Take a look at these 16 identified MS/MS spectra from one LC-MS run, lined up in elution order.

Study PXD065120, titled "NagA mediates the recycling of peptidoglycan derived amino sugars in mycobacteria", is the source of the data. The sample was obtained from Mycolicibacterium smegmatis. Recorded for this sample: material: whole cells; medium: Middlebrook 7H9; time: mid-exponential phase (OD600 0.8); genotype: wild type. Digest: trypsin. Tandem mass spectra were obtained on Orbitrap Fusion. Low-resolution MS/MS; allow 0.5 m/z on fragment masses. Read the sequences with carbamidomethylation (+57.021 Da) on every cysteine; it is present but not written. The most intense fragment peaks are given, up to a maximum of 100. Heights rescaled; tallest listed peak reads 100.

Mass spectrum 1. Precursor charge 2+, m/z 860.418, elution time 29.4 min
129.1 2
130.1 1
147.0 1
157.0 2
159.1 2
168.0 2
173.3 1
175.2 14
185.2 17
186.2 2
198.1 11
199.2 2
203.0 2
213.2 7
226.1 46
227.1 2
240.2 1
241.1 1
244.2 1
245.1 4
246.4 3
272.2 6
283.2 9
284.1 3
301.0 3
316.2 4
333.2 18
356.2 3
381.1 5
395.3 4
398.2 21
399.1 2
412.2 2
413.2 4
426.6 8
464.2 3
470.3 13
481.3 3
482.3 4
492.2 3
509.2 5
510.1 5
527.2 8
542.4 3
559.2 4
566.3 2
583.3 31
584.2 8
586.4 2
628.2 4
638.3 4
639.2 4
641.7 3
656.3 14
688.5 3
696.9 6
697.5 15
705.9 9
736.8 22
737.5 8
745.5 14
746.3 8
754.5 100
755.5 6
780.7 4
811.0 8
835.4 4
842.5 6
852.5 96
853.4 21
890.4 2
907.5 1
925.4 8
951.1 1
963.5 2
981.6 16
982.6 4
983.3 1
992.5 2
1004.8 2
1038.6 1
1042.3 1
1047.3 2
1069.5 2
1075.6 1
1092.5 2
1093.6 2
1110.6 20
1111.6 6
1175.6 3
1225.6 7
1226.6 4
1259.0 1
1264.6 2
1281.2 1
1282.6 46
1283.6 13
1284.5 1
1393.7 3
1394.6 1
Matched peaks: y1 175.2; y3 333.2; y4 470.3; y5 583.3; y8 852.5; y9 981.6; y10 1110.6; y11 1225.6; y12 1282.6; y13 2+ 705.9; y14 2+ 754.5; y15 2+ 811.0; b2 213.2; y3-NH3 316.2; y5-NH3 566.3; y7-H2O 737.5; y8-NH3 835.4; y9-H2O 963.5; y10-H2O 1092.5; y13-NH3 1393.7; y14-H2O 2+ 745.5; a2 185.2; y5 isotope 584.2; y8 isotope 853.4; y9 isotope 982.6; y10 isotope 1111.6; y11 isotope 1226.6; y12 isotope 1283.6; y13-NH3 isotope 1394.6
Best hit: VLPQGDEEPGDLHSAR - 0.99

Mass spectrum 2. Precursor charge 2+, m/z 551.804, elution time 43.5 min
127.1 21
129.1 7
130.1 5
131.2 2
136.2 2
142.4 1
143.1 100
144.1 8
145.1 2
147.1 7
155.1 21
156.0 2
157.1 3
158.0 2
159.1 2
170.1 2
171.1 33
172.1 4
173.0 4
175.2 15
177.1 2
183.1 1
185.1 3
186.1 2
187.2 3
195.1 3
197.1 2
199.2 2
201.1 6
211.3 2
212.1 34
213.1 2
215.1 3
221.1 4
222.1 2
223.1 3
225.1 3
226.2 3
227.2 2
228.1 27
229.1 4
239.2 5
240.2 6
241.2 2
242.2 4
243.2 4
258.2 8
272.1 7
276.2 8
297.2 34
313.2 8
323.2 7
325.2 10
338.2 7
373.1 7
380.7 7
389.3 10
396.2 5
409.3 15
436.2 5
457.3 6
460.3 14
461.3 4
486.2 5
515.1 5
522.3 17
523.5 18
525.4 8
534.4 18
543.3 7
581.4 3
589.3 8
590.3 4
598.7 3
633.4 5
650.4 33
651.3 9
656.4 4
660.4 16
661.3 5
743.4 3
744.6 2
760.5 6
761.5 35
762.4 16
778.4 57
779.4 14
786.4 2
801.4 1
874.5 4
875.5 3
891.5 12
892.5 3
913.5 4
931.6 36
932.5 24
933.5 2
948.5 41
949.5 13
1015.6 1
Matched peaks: y1 175.2; y2 338.2; y3 409.3; y4 522.3; y5 650.4; y6 778.4; y7 891.5; y8 948.5; y9 2+ 523.5; b2 155.1; b3 212.1; b4 325.2; b6 581.4; y1-H2O 157.1; y5-NH3 633.4; y6-H2O 760.5; y6-NH3 761.5; y7-NH3 874.5; y8-NH3 931.6; b5-NH3 436.2; a2 127.1; a4 297.2; imm Y 136.2; y5 isotope 651.3; y6-NH3 isotope 762.4; y6 isotope 779.4; y7-NH3 isotope 875.5; y7 isotope 892.5; y8-NH3 isotope 932.5; y8 isotope 949.5
Best hit: GPGLQQLAYR - 0.99

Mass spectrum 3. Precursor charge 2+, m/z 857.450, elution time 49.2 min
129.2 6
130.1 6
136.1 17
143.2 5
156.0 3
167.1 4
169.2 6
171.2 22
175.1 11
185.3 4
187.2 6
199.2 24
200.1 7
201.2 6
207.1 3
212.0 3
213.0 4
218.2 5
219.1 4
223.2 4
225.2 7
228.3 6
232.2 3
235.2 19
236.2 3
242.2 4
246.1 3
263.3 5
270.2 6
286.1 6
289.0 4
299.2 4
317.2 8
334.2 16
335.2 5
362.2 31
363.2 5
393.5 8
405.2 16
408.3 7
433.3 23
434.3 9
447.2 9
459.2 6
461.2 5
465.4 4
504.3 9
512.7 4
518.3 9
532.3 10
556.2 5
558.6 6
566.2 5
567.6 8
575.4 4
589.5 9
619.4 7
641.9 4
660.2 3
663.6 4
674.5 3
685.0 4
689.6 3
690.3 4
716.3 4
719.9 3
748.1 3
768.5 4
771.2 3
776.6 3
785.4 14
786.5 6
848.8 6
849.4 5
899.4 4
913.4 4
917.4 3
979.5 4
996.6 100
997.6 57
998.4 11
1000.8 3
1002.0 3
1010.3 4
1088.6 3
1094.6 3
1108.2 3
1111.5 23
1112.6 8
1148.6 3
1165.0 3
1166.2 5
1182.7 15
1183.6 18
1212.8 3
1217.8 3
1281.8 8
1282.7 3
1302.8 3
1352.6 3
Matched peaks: y1 175.1; y5 447.2; y6 518.3; y7 589.5; y9 785.4; y11 996.6; y12 1111.5; y13 1182.7; y14 1281.8; y15 1352.6; b2 199.2; b3 362.2; b4 433.3; b5 532.3; y9-NH3 768.5; y11-NH3 979.5; y12-NH3 1094.6; a2 171.2; a3 334.2; a4 405.2; a5 504.3; a6 575.4; imm Y 136.1; b3 isotope 363.2; b4 isotope 434.3; y9 isotope 786.5; y11 isotope 997.6; y12 isotope 1112.6; y14 isotope 1282.7
Best hit: VVYAVADPNPVAAGGSAR - 0.99

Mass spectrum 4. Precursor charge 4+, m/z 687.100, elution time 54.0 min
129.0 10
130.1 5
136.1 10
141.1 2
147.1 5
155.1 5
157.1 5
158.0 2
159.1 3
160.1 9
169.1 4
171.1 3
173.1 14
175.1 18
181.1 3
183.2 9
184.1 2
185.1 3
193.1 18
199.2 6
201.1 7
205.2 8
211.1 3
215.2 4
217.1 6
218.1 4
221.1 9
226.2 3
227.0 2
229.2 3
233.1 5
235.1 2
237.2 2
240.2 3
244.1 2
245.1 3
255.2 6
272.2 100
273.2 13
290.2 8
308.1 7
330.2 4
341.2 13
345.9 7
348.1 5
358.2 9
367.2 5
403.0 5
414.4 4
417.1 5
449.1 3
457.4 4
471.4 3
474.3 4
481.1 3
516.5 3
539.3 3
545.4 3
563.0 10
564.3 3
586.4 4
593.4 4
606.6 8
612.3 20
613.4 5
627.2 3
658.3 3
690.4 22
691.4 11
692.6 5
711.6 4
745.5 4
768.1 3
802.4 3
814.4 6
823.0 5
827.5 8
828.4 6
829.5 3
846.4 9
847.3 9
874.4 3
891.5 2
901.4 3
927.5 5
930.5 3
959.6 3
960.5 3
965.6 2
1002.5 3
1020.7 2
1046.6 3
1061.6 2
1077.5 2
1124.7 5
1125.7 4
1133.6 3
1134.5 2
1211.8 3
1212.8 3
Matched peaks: y1 175.1; y5 593.4; y6 690.4; y7 827.5; y10 2+ 563.0; y11 1211.8; b4 367.2; b8 846.4; a2 129.0; a3 226.2; imm Y 136.1; y6 isotope 691.4; y11 isotope 1212.8
Best hit: VGPILNHDNSEMQVSPTVHPGVYVR - 0.90

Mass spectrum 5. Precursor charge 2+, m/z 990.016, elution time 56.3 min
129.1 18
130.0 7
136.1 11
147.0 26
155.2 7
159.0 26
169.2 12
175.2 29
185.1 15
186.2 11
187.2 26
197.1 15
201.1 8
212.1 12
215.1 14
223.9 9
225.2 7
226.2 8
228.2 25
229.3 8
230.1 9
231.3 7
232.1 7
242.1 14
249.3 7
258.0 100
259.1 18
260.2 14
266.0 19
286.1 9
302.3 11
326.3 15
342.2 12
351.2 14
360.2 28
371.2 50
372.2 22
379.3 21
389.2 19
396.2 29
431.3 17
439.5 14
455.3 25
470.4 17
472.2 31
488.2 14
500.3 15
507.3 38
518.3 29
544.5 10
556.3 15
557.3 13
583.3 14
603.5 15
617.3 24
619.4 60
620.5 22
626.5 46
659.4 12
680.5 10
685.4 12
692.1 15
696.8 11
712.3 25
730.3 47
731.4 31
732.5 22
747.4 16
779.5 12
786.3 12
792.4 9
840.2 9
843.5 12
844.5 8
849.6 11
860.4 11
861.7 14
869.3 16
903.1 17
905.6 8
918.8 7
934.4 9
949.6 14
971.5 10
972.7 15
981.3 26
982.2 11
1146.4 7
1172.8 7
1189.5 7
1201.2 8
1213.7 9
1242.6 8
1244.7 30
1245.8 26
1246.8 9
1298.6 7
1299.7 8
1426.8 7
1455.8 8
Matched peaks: y1 175.2; y5 680.5; y8 2+ 518.3; y10 1189.5; y15 2+ 918.8; b3 242.1; b4 379.3; b5 507.3; b12 1299.7; y7-NH3 905.6; y10-NH3 1172.8; a4 351.2; precursor-H2O 2+ 981.3; imm Y 136.1; imm W 159.0
Best hit: AAVHQPWPGLIEAYRDR - 0.90

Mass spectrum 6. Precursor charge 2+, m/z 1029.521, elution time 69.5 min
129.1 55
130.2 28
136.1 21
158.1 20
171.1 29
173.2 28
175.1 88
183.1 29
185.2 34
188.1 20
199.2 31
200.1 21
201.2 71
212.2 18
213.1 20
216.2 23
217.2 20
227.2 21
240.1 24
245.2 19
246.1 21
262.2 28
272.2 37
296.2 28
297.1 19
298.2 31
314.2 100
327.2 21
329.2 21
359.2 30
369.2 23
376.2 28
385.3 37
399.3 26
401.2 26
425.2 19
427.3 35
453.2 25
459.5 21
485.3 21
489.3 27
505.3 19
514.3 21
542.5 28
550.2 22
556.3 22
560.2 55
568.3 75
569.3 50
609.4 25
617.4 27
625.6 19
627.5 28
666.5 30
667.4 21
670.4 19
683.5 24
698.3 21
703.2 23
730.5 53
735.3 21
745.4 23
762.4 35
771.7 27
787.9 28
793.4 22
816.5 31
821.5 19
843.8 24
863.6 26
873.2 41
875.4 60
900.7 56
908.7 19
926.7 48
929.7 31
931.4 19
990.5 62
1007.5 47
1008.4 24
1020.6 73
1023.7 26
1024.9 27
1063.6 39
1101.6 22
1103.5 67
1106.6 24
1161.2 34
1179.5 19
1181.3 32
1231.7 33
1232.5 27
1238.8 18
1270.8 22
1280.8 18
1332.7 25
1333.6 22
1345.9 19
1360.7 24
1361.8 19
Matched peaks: y1 175.1; y2 246.1; y5 560.2; y7 762.4; y8 875.4; y9 990.5; y10 1103.5; y11 1231.7; y12 1360.7; y15 2+ 816.5; y16 2+ 873.2; y17 2+ 929.7; b2 201.2; b3 314.2; b4 427.3; b7 698.3; y1-NH3 158.1; b2-H2O 183.1; b3-H2O 296.2; b6-H2O 609.4; a2 173.2; a4 399.3; a7 670.4; precursor-H2O 2+ 1020.6; y11 isotope 1232.5; y12 isotope 1361.8
Best hit: EALLAEAEKIDLSDNEAAR - 0.99

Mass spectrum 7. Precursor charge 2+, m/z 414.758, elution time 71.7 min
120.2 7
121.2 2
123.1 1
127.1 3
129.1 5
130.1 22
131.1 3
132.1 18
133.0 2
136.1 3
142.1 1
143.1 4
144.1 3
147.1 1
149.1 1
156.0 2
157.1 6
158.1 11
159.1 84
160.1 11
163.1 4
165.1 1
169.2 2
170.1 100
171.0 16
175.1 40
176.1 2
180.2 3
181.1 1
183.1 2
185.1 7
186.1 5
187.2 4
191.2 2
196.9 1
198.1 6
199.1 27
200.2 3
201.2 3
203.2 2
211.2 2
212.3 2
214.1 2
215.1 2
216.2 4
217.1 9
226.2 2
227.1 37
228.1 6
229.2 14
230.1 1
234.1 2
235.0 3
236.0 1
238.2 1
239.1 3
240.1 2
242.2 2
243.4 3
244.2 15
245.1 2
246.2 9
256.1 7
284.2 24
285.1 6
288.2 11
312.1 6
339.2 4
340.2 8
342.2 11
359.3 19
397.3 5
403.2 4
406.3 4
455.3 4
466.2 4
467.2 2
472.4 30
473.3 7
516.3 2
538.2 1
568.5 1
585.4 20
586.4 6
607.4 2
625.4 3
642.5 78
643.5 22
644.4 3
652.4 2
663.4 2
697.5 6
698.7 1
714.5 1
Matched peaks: y1 175.1; y2 246.2; y3 359.3; y4 472.4; y5 585.4; y6 642.5; b2 244.2; y1-H2O 157.1; y1-NH3 158.1; y2-NH3 229.2; y3-NH3 342.2; y4-NH3 455.3; y6-NH3 625.4; b3-H2O 339.2; a2 216.2; y4 isotope 473.3; y5 isotope 586.4; y6 isotope 643.5
Best hit: WGLLLAR - 0.99

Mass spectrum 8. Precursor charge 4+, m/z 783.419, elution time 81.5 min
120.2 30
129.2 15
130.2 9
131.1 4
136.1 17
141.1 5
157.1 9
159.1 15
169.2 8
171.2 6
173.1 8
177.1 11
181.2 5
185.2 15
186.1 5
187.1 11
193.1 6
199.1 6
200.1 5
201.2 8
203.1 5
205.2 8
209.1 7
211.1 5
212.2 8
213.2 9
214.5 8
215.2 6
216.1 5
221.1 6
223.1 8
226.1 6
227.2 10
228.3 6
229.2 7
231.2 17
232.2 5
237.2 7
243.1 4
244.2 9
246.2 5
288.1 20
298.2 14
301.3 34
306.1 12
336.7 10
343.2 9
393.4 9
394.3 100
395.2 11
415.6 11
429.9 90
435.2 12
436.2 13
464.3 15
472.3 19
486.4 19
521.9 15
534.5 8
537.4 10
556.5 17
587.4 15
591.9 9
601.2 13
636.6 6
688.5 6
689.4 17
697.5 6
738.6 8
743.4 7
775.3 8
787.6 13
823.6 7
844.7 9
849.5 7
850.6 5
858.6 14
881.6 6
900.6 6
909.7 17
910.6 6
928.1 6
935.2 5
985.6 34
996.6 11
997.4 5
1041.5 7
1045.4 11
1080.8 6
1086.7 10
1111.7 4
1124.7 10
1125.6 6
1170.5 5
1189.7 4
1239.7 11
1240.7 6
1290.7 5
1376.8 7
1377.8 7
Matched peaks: y4 486.4; y5 587.4; y7 849.5; y8 996.6; y9 1124.7; y10 1239.7; y11 1376.8; y12 2+ 738.6; y14 2+ 823.6; y16 2+ 909.7; y19 2+ 1045.4; y20 2+ 1080.8; b3 393.4; b4 464.3; b5 2+ 301.3; b6 2+ 336.7; b7 787.6; b7 2+ 394.3; b8 858.6; b8 2+ 429.9; b10 2+ 521.9; b15 2+ 743.4; y1-H2O 157.1; b11-H2O 1111.7; b5 or b12 2+ 601.2; imm F 120.2; y8 isotope 997.4; y9 isotope 1125.6; y10 isotope 1240.7; y11 isotope 1377.8
Best hit: RVHAHADAIASALGDAVVHDKFFDTVLVR - 0.99

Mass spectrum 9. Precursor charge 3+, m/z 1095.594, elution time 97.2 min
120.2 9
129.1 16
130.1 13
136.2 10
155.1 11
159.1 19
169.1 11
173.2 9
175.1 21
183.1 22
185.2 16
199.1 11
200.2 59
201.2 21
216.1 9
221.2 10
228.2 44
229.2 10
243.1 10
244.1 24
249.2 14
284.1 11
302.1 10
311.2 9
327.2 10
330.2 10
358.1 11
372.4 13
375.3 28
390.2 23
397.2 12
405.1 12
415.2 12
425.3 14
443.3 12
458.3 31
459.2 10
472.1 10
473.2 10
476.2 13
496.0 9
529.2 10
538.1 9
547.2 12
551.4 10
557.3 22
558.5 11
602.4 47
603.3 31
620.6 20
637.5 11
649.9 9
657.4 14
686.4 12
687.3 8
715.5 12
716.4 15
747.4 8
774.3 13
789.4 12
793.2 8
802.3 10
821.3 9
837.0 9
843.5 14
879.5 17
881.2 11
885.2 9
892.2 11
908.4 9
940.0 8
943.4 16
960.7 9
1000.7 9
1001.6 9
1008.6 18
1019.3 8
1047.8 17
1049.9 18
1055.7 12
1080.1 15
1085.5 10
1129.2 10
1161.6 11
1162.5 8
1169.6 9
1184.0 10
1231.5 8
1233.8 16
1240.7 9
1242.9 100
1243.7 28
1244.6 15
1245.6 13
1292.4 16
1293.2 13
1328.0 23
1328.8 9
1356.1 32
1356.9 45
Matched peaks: y4 390.2; y6 602.4; y7 715.5; y8 843.5; y12 2+ 620.6; y21 2+ 1129.2; y26 2+ 1356.1; b2 228.2; b3 375.3; b4 476.2; y1-H2O 129.1; b4-H2O 458.3; b5-H2O 557.3; b7-NH3 686.4; a2 200.2; imm F 120.2; imm Y 136.2; imm W 159.1; b4-H2O isotope 459.2
Best hit: NLFTVGAVPEVARPWSSYAPTVVKLPDGSVK - 0.90

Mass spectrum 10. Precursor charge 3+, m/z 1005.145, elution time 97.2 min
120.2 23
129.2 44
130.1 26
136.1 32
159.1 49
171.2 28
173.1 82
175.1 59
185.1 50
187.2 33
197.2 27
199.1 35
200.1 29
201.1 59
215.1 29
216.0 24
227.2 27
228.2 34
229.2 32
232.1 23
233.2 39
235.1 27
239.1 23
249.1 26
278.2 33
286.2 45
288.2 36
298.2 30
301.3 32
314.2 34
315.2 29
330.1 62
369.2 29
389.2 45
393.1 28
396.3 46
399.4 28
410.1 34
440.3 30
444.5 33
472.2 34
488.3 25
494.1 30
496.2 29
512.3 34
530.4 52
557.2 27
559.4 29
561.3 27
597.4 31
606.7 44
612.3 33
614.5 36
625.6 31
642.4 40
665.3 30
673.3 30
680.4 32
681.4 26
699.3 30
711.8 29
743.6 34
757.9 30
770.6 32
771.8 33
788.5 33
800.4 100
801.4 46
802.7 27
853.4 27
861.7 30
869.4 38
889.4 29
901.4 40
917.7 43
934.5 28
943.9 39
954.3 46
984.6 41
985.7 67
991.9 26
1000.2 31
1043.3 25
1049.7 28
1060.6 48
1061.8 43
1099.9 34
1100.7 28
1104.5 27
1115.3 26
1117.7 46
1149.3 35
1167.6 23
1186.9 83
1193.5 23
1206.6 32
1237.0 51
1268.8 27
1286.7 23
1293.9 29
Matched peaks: y1 175.1; y2 288.2; y3 389.2; y4 488.3; y5 559.4; y6 673.3; y7 788.5; y8 917.7; y10 1117.7; y21 2+ 1186.9; b5 642.4; b6 699.3; b7 800.4; b9 1060.6; a1 129.2; imm F 120.2; imm Y 136.1; b7 isotope 801.4
Best hit: RQDEIGTPYCVTVDFDSLEDNAVTIR - 0.99

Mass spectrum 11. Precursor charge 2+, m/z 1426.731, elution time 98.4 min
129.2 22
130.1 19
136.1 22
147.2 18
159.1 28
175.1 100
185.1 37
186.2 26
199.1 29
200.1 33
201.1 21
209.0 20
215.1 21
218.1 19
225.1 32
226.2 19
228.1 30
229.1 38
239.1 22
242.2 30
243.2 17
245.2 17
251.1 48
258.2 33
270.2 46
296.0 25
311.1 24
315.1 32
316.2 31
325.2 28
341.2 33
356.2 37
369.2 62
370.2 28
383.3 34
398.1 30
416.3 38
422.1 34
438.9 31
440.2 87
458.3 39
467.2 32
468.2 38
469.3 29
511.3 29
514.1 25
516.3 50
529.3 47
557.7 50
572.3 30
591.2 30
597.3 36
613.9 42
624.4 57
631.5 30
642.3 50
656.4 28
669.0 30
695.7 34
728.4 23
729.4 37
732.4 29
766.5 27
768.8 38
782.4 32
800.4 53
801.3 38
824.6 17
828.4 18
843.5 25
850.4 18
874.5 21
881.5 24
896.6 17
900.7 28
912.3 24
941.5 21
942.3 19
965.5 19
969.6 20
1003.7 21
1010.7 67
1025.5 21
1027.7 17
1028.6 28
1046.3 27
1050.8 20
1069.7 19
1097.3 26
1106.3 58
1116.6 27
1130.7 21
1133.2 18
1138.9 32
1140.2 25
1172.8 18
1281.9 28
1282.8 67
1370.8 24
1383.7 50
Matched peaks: y1 175.1; y3 369.2; y4 440.2; y6 624.4; y8 782.4; y9 881.5; y14 1282.8; y15 1383.7; y23 2+ 1106.3; b2 185.1; b6 529.3; b7 642.3; b14 1370.8; b4-H2O 383.3; b6-H2O 511.3; y10 or b11 1010.7
Best hit: LASEAGLPDGVFNVVTGSGAEVGTALAGHR - 0.90

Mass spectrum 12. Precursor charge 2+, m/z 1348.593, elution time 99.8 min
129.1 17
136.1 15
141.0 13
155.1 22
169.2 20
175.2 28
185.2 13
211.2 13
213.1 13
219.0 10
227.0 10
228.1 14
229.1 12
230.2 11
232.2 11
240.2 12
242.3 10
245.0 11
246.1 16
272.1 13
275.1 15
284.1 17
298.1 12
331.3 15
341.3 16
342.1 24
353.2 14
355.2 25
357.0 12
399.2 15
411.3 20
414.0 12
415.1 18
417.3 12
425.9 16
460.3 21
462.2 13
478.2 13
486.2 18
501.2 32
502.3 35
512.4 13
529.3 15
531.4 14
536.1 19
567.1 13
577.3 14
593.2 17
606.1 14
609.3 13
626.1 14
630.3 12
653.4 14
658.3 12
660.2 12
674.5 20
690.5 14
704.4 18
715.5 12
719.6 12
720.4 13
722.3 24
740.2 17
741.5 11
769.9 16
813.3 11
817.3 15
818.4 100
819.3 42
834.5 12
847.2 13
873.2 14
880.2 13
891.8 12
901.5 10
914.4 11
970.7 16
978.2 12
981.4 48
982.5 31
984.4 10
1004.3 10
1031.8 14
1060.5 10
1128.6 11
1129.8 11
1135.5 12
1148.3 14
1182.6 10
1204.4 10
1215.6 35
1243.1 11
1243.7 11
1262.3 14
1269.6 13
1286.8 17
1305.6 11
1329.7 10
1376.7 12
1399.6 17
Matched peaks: y1 175.2; y2 246.1; y4 462.2; y5 593.2; y8 818.4; y9 981.4; y10 1128.6; y11 1215.6; y12 1286.8; y13 1399.6; b5 609.3; y2-H2O 228.1; b7-H2O 834.5; a11 or y12-NH3 1269.6; imm Y 136.1; y8 isotope 819.3; y9 isotope 982.5
Best hit: FVCTTDQDMAQIASFYPGAMSEAR - 0.90

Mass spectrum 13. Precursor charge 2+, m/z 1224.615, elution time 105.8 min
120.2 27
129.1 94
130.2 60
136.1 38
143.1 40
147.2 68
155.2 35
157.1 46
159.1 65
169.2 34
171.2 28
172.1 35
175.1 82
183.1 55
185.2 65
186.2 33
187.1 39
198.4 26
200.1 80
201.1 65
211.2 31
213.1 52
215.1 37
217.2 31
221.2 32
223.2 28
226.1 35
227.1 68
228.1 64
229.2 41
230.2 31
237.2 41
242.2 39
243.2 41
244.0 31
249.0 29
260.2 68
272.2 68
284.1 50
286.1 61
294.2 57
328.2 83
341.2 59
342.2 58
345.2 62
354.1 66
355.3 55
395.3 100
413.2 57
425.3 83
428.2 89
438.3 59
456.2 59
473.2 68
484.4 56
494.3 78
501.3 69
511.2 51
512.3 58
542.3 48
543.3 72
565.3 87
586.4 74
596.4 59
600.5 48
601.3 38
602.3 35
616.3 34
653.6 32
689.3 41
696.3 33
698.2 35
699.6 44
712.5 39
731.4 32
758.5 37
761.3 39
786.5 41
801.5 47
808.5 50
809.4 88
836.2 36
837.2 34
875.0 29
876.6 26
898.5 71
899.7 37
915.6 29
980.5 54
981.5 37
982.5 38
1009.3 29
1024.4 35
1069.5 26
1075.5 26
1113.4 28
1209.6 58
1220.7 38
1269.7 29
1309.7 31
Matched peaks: y1 147.2; y2 294.2; y3 395.3; y4 494.3; y5 565.3; y7 808.5; y9 980.5; b2 129.1; b3 260.2; b6 501.3; b7-H2O 596.4; imm F 120.2; imm W 159.1; y9 isotope 981.5
Best hit: AGMLAGIGENAGVVDIGDGWAVTFK - 0.90

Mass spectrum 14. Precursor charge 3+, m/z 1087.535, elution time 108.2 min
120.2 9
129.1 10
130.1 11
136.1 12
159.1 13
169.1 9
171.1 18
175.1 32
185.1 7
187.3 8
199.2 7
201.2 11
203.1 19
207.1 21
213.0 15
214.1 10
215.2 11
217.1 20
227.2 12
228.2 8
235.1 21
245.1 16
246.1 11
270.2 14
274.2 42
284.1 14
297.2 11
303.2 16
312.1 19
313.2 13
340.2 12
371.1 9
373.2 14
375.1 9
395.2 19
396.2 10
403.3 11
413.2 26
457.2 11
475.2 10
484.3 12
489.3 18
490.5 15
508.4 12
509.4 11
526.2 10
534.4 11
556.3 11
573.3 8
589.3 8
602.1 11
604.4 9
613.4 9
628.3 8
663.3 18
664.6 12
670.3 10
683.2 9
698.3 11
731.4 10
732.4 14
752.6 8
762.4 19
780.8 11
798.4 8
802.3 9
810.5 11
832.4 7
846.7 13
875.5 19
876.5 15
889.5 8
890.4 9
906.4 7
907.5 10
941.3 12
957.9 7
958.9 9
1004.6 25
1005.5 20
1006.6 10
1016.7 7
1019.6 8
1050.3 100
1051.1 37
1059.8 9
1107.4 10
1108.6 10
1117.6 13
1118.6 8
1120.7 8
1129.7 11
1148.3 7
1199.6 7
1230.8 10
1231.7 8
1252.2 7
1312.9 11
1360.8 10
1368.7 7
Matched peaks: y1 175.1; y3 303.2; y5 489.3; y6 604.4; y8 832.4; y9 889.5; y11 1107.4; y15 2+ 810.5; y20 2+ 1050.3; y25 2+ 1312.9; b2 235.1; y22-H2O 2+ 1148.3; b2-H2O 217.1; b4-H2O 375.1; a2 207.1; imm F 120.2
Best hit: SFASPFPDVTIPPVSVHDFLFAGLDDADAGR - 0.90

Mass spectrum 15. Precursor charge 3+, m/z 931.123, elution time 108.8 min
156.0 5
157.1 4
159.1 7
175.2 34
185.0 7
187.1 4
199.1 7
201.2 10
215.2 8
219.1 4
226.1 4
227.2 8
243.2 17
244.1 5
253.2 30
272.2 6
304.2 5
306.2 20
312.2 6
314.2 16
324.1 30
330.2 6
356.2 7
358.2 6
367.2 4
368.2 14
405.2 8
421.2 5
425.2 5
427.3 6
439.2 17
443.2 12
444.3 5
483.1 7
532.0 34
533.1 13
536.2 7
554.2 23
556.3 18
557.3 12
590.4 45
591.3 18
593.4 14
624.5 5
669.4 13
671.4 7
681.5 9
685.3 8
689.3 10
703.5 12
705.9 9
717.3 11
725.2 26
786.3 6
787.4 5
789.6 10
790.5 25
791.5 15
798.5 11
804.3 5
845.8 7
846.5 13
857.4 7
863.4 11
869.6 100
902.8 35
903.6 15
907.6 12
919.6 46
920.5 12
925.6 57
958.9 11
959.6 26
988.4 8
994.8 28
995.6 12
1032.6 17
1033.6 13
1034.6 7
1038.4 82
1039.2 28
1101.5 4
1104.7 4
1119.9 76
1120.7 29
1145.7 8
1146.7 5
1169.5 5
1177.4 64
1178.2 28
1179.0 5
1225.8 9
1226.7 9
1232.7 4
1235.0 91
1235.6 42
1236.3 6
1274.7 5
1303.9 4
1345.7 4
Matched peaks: y1 175.2; y2 304.2; y5 593.4; y9 2+ 532.0; y12 2+ 681.5; y13 2+ 725.2; y14 2+ 789.6; y16 2+ 902.8; y17 2+ 958.9; y18 2+ 994.8; y19 2+ 1038.4; y20 2+ 1119.9; y22 2+ 1235.0; y23 3+ 869.6; y24 3+ 907.6; b2 187.1; b3 324.1; b4 439.2; b5 554.2; b6 717.3; b7 804.3; b9 988.4; b10 1101.5; y3-NH3 358.2; y22-H2O 2+ 1225.8; b3-H2O 306.2; b4-H2O 421.2; b5-H2O 536.2; b7-H2O 786.3; b23-H2O 2+ 1235.6; a2 159.1; a6 689.3; y10 or y21 2+ 1177.4; precursor-H2O 3+ 925.6
Best hit: ADHDDYSAILLESLADRLAEAFAER - 0.99

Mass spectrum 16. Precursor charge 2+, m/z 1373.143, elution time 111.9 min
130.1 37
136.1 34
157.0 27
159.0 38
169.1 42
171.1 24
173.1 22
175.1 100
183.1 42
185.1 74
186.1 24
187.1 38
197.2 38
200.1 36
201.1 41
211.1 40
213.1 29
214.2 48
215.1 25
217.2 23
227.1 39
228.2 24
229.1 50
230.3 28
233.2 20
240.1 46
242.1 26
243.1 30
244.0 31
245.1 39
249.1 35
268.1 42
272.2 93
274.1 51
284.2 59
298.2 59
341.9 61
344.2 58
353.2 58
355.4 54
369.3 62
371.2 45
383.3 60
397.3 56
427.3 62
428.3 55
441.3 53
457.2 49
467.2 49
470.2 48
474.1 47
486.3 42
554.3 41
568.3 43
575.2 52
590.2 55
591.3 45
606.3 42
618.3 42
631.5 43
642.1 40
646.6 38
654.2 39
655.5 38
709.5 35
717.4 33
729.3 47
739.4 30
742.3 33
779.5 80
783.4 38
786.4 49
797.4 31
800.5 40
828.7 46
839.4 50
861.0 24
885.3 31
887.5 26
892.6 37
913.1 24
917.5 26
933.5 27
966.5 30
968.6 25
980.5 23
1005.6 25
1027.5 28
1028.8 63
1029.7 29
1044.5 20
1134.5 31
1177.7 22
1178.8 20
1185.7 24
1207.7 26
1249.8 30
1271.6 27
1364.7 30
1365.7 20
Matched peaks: y1 175.1; y2 272.2; y3 371.2; y4 428.3; y5 575.2; y7 779.5; y8 892.6; y9 1005.6; y10 1134.5; y11 1249.8; y12 1364.7; b2 249.1; y1-H2O 157.0; y3-H2O 353.2; imm W 159.0; y12 isotope 1365.7
Best hit: TM(+15.99)LM(+15.99)DLETLDWDDELLGFFGVPR - 0.90